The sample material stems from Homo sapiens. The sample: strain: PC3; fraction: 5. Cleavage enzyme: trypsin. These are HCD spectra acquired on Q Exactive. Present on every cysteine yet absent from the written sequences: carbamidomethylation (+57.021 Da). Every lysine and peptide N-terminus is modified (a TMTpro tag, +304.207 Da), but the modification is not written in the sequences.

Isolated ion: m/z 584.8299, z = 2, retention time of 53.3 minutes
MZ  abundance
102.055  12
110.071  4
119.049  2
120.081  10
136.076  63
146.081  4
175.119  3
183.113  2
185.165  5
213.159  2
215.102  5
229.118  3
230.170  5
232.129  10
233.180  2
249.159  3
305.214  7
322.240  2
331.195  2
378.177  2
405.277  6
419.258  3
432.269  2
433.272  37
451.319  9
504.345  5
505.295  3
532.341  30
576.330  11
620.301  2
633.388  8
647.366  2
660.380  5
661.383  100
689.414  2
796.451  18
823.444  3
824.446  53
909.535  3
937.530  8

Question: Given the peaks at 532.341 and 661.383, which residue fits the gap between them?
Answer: The distance between the peaks is 129.042, which fits the residue mass of glutamate (E), 129.043.

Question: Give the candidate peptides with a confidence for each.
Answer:
1. QVEYLVN	high, 90%

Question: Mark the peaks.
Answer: 102.055 is imm(E), 136.076 is imm(Y), 185.165 is int LV-CO, 213.159 is int LV, 215.102 is y2-NH3, 229.118 is int VE, 232.129 is y2, 305.214 is tag ion, 405.277 is a1, 433.272 is b1, 504.345 is a2, 532.341 is b2, 633.388 is a3, 661.383 is b3, 796.451 is a4, 824.446 is b4, 909.535 is a5, 937.530 is b5

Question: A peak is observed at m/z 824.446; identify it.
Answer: m/z 824.446, ion b4, the first 4 residues (QVEY), charge 1+.

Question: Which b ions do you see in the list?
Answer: b1, b2, b3, b4 and b5.